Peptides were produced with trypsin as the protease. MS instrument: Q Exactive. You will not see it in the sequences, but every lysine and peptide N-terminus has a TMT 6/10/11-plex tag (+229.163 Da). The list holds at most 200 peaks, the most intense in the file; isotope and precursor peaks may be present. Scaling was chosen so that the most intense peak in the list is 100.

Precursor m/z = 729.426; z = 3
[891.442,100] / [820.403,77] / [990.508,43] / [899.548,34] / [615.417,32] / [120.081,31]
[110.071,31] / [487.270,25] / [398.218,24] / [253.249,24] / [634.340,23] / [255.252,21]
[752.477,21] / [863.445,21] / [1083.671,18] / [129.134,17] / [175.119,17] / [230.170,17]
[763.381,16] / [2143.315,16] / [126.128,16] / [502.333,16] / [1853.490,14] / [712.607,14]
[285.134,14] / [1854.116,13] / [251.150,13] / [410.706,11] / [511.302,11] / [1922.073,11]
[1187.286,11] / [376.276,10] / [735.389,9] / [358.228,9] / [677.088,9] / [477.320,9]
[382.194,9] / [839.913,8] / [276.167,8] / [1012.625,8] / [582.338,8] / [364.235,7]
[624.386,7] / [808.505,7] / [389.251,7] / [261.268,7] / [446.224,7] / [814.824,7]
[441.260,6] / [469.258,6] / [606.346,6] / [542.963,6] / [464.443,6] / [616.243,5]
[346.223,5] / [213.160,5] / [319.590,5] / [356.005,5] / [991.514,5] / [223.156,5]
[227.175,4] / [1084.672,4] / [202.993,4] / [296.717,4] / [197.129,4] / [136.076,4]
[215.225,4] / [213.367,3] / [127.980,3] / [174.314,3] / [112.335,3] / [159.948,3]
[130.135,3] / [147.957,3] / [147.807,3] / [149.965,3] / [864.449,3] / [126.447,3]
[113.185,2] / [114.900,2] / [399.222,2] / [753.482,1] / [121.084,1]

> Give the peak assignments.
175.119 y1 +R, 276.167 y2 +T, 389.251 y3 +I, 502.333 y4 +L, 615.417 y5 +L, 752.477 y6 +H, 899.548 y7 +F, 1012.625 y8 +L, 1083.671 y9 +A, 358.228 b2 +GA, 487.270 b3 +E, 634.340 b4 +F, 763.381 b5 +E, 820.403 b6 +G, 891.442 b7 +A, 990.508 b8 +V, 469.258 b3-H2O, 606.346 a4, 735.389 a5, 863.445 a7, 213.160 internal-VI, 223.156 internal-HL-CO, 227.175 internal-LL, 251.150 internal-HL, 285.134 internal-FH, 364.235 internal-HLL, 398.218 internal-LFH, 477.320 internal-HLLI, 511.302 internal-LFHL, 110.071 imm H, 120.081 imm F, 230.170 intact tag, 126.128 reporter, 129.134 reporter, 130.135 reporter, 121.084 imm F isotope, 399.222 internal-LFH isotope, 753.482 y6 isotope, 864.449 a7 isotope, 991.514 b8 isotope, 1084.672 y9 isotope

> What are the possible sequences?
GAEFEGAVIALFHLLITR
ID confidence: near certain